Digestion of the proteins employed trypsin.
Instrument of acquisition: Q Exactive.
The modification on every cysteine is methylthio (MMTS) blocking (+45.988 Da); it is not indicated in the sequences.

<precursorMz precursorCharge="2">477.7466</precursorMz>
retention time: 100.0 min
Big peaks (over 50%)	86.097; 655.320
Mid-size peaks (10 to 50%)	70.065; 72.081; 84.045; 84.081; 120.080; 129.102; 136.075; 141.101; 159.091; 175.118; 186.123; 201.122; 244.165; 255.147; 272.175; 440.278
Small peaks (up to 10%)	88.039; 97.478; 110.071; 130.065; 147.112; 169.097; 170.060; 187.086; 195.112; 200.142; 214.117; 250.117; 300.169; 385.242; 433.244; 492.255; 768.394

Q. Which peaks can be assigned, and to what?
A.
175.12  y1
492.26  y4
655.32  y5
300.17  b2
272.18  a2
72.08  immonium V
86.10  immonium L/I
136.08  immonium Y
159.09  immonium W

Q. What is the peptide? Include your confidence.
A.
- WIYVMSR (confidence 98%)

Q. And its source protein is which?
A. Probable thioesterase YBR096W (YBR096W, P38256), residues 148 to 154.

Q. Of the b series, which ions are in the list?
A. b2.